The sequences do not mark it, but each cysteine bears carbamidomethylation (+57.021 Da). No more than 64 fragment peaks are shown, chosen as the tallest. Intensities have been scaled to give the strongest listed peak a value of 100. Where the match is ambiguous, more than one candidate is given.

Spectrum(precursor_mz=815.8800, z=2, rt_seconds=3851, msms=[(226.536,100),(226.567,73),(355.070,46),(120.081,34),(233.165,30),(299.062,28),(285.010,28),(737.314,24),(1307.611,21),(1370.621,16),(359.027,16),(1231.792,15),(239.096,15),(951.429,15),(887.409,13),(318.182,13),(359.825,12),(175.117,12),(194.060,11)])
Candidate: LFGTNFDVM[Oxidation]AESQR
Posterior probability: 90%
Molecular formula: C70H107N19O24S; Calculated mass: 1629.7457 Da; Mass error: -0.2 ppm; Intensity explained: 28%; Bond coverage: 5 of 13; Precursor neutral mass: 1629.745 Da; Residues the ladder does not order: L1-F2, T4-F6, D7-V8, M9-Q13
Fragment matches: 120.081 (immonium F), 175.117 (y1), 233.165 (a2), 318.182 (b3), 737.314 (y6), 951.429 (y8), 1370.621 (y12)

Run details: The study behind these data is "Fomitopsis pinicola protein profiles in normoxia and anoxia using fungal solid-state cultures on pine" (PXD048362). Taxonomy: Fomitopsis pinicola. The proteins were cleaved with trypsin. The instrument used was Orbitrap Exploris 480.